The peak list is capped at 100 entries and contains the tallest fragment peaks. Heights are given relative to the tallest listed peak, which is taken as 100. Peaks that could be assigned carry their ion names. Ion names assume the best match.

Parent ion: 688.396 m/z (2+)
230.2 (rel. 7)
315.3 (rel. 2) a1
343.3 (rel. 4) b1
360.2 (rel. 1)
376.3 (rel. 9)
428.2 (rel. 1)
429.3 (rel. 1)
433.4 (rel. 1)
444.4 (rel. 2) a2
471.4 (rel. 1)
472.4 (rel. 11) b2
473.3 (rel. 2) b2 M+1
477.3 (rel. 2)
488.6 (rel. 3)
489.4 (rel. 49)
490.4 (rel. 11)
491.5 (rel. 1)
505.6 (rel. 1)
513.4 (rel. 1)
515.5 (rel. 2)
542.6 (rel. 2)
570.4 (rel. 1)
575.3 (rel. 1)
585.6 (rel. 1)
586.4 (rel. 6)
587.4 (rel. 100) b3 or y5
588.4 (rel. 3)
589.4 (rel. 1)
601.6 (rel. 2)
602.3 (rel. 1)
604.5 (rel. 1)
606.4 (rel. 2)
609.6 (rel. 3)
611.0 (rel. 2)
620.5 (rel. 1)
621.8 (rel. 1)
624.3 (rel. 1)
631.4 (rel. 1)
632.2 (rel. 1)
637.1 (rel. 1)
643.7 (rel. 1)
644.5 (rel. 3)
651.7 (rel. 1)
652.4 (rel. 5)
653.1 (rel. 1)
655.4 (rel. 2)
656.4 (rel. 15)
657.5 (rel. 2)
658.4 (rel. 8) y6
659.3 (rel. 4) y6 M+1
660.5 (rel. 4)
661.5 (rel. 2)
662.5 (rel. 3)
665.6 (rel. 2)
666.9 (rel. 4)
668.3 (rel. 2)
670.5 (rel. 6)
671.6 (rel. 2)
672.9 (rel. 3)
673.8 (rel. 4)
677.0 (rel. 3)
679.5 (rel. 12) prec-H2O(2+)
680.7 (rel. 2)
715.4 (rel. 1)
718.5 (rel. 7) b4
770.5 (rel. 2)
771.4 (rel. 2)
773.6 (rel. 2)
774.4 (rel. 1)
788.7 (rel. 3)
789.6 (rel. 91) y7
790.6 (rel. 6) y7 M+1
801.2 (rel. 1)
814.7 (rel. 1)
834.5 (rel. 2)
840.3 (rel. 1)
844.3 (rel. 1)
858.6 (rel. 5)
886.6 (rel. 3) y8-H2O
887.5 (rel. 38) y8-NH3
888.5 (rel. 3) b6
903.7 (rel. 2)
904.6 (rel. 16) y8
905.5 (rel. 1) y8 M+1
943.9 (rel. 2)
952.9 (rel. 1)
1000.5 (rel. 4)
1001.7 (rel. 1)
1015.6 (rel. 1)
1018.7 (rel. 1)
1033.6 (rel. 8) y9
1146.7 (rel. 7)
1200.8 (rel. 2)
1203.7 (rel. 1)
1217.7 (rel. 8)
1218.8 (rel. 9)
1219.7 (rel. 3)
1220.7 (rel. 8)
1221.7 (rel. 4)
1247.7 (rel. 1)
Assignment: (+229.16)-IEDMAVSLIR
Confidence in the match: high
Modified residues: a TMT 6/10/11-plex tag on the N-terminus; Chemical formula: C57[13C]4H107N14[15N]O18S; Cleavages seen: 5 of 9; Measured neutral mass: 1374.777 Da; Stretches of unproven order: A5-V6, S7-R10

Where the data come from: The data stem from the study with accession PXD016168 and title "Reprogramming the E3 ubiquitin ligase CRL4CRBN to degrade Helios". Sampled organism(s): Homo sapiens. Conditions of this sample: run type: fraction series; strain: Jurkat; material: cells; health: T-cell acute lymphoblastic leukemia cell line; time: 4 hours; tmt channels: vehicle (DMSO) x3, ALV1 1 µM, ALV2 1 µM; fraction: 21. Proteins were proteolysed with trypsin. The instrument was Orbitrap Fusion Lumos, and the fragmentation method was CID. Fragments were measured at unit resolution, so match them within 0.5 m/z.